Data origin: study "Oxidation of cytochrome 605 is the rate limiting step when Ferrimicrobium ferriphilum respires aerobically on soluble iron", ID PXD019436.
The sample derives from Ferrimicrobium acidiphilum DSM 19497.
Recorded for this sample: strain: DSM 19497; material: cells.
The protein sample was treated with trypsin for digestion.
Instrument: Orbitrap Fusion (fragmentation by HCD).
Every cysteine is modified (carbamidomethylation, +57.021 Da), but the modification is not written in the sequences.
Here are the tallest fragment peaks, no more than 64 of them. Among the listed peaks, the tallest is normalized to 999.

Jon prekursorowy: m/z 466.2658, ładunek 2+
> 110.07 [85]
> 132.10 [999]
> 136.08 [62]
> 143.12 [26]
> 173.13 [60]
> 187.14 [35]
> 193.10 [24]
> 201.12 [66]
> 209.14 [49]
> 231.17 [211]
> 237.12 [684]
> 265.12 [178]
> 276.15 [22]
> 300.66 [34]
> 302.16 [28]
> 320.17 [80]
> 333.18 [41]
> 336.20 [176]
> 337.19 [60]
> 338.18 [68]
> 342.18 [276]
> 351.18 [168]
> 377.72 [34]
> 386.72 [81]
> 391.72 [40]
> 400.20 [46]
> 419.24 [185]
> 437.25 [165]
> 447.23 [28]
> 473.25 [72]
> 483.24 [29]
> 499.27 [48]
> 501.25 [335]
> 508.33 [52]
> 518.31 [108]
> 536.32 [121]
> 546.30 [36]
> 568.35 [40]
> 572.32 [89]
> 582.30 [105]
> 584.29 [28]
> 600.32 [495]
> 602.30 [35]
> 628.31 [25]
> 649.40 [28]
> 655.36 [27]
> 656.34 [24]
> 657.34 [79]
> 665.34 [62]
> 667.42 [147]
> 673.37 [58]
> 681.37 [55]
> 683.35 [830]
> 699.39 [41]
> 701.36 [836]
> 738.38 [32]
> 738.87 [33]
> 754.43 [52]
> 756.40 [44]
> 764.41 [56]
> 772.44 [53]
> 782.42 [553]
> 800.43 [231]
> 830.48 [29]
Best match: TYVHVTVL (99%)
Modifications: none
Calculated mass: 930.5175 Da
Error: -0.5 ppm
Cleavages seen: 7 of 7
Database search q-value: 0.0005
Source protein: Uncharacterized protein (FEAC_24950, A0A0D8FU75)
Residues: 90-97
Protein's organism: Ferrimicrobium acidiphilum
Cleavage: one end was not made by the enzyme
Marked peaks:
| m/z | ion |
|---|---|
| 132.10 | y1 |
| 701.36 | b6 |
| 683.35 | b6-H2O |
| 237.12 | a2 |
| 782.42 | b7-H2O |
| 600.32 | b5 |
| 501.25 | b4 |
| 342.18 | b6-H2O 2+ |
| 800.43 | b7 |
| 231.17 | y2 |
| 265.12 | b2 |
| 336.20 | internal VHV |
| 351.18 | b6 2+ |
| 437.25 | internal VHVT |
| 667.42 | y6 |
| 582.30 | b5-H2O |
| 572.32 | a5 |
| 110.07 | immonium H |
| 320.17 | internal HVT-H2O |
| 473.25 | a4 |
| 338.18 | internal HVT |
| 201.12 | internal VT |
| 136.08 | immonium Y |
| 173.13 | internal VT-CO |
| 673.37 | a6 |
| 772.44 | a7 |
| 499.27 | internal YVHV |
| 400.20 | internal YVH |
| 391.72 | b7-H2O 2+ |
| 568.35 | y5 |
| 300.66 | b5 2+ |
| 830.48 | y7 |
| 483.24 | b4-H2O |
| 649.40 | y6-H2O |